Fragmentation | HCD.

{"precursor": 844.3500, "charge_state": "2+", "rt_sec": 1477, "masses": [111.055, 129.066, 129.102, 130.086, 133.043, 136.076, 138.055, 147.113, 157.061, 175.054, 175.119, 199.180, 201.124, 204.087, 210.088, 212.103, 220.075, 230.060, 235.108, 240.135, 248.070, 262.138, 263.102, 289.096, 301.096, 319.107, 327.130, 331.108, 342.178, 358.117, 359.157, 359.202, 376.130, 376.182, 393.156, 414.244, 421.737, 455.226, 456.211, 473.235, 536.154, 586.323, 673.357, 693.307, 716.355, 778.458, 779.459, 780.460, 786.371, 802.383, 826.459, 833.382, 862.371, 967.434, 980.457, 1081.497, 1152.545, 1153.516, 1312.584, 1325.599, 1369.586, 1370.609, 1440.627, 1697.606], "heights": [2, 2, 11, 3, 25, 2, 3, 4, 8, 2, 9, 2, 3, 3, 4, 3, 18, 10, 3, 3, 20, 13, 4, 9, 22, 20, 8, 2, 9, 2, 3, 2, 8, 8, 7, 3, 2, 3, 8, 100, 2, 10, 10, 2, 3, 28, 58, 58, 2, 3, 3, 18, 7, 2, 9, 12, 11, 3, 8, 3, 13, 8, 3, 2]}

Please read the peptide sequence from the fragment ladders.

The uncharged mass of the precursor at m/z 844.3500 (2+) is 1686.685 Da.

Start at 19.018 (water plus a proton) and follow the y series from the C-terminus:
y1 147.113: +128.095 = K
y2 262.138: +115.025 = D
y3 376.182: +114.044 = N
y4 473.235: +97.053 = P
y5 586.323: +113.088 = L/I
y6 673.357: +87.034 = S
y7 833.382: +160.025 = C(+57.02)
y8 980.457: +147.075 = F
y9 1081.497: +101.040 = T
y10 1152.545: +71.048 = A
y12 1369.586: +217.041 = a gap that may be C(+57.02) + G (this step gives no order)
y13 1440.627: +71.041 = A
Whole peptide (MH+) minus the last y ion: 247.07 = a gap that may be C(+57.02) + S (this step gives no order)

From the N-terminus, the b series, with one proton (1.007) as its origin:
b2 248.070: +247.063 = a gap that may be C(+57.02) + S (this step gives no order)
b3 319.107: +71.037 = A
b4 376.130: +57.023 = G
b5 536.154: +160.024 = C(+57.02)

So far the sequence reads [gap 247.063]AGC(+57.02)ATFC(+57.02)SLPNDK, with masses in place of the unread parts. Each L may be isoleucine.

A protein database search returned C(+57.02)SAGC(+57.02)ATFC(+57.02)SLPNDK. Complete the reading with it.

247.063: C(+57.02)S, 247.063 by calculation
Calculated mass 1686.680 Da; observed 1686.685 Da.

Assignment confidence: firm, 99%
Assigned peaks: 147.11 (y1 +K), 262.14 (y2 +D), 376.18 (y3 +N), 473.24 (y4 +P), 586.32 (y5 +L), 673.36 (y6 +S), 833.38 (y7 +C(+57.02)), 980.46 (y8 +F), 1081.50 (y9 +T), 1152.55 (y10 +A), 1369.59 (y12 +GC(+57.02)), 1440.63 (y13 +A), 248.07 (b2 +C(+57.02)S), 319.11 (b3 +A), 376.13 (b4 +G), 536.15 (b5 +C(+57.02)), 129.10 (y1-H2O), 130.09 (y1-NH3), 359.16 (y3-NH3), 455.23 (y4-H2O), 456.21 (y4-NH3), 230.06 (b2-H2O), 301.10 (b3-H2O), 358.12 (b4-H2O), 133.04 (a1), 220.08 (a2), 129.07 (int AG), 201.12 (int SL), 212.10 (int PN), 289.10 (int AGC(+57.02)), 327.13 (int PND)